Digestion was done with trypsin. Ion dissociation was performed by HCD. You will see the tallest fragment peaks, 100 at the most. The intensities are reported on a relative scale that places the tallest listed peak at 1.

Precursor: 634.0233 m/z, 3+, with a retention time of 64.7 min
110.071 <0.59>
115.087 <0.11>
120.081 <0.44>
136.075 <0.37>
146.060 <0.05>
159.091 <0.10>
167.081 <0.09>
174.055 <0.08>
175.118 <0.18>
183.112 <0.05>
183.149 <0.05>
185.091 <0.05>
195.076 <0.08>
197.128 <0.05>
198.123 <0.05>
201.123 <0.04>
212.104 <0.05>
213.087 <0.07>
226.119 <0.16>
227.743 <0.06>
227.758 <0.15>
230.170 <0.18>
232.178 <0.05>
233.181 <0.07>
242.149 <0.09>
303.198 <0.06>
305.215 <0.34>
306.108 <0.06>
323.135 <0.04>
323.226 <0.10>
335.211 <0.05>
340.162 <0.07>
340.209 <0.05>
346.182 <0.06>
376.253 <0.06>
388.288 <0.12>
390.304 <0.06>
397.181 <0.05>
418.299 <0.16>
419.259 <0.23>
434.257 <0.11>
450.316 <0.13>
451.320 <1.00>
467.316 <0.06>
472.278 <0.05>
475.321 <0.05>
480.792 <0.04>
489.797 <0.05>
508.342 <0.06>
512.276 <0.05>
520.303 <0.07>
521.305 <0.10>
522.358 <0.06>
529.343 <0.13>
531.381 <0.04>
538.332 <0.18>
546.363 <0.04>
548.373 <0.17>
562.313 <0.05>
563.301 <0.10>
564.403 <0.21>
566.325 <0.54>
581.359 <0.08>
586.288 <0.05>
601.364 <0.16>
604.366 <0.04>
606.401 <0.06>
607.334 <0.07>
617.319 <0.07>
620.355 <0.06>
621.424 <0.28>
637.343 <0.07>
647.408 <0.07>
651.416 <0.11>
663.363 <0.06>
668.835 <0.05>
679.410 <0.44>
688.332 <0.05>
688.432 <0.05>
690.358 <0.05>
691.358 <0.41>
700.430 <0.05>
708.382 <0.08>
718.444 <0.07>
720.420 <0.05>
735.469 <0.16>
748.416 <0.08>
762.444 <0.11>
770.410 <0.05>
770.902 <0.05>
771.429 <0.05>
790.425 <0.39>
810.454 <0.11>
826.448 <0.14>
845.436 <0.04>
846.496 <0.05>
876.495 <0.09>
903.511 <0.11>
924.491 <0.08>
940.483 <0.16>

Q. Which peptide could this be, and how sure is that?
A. [TMTpro]-NFLM[Oxidation]NPQNGLK[TMTpro], 99%

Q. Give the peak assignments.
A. immonium F 120.081 | whole tag 305.215 | internal-NPQ 340.162 | internal-PQNG 397.181 | b1 419.259 | y1 451.320 | y6-NH3^2 472.278 | y6^2 480.792 | a2 538.332 | y2 564.403 | b2 566.325 | y3 621.424 | a3 651.416 | b3 679.410 | y4-NH3 718.444 | y4 735.469 | b4-CH4SO 762.444 | b4 826.448 | y5-NH3 846.496 | b5-CH4SO 876.495 | b5 940.483

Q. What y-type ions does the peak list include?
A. y1, y2, y3, y4 and y6.

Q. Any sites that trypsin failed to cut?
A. Missed sites: 0.

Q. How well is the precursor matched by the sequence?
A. Computed m/z 634.0251, giving -2.8 ppm error.